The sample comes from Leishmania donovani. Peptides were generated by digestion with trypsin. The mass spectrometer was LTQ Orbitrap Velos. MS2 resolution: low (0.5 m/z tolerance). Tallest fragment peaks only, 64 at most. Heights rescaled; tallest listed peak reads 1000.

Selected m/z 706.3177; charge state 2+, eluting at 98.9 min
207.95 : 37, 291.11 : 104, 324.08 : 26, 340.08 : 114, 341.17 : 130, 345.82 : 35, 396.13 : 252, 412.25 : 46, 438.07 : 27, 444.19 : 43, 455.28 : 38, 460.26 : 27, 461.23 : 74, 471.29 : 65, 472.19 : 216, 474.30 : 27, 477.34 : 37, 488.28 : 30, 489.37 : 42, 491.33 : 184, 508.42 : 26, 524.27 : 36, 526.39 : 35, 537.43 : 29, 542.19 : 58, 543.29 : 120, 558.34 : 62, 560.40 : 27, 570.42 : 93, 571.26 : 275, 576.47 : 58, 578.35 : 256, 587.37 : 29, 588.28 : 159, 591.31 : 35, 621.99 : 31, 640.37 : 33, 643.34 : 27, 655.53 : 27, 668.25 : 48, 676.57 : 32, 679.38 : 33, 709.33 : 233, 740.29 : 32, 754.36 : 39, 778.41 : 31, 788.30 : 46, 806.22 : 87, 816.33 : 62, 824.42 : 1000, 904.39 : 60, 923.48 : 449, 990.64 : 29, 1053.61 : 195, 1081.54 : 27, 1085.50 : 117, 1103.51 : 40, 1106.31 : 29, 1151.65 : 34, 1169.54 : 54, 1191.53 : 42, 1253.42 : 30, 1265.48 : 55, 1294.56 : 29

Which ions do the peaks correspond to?
291.11 = y3, 491.33 = y5, 578.35 = y6, 709.33 = y7, 824.42 = y8, 923.48 = y9, 1169.54 = y11, 588.28 = b5, 1265.48 = b12, 474.30 = y5-NH3, 340.08 = b3-H2O, 341.17 = b3-NH3, 471.29 = b4-H2O, 472.19 = b4-NH3, 571.26 = b5-NH3, 816.33 = b7-H2O, 904.39 = b8-NH3, 1103.51 = b10-H2O, 1191.53 = b11-NH3, 461.23 = a4

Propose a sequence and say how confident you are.
QNDMVDMSSLSGK
Confidence: confident, 99%
Could also be: none

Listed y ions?
y3, y5, y6, y7, y8, y9 and y11.

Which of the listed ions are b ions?
b5 and b12.

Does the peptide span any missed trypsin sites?
None present.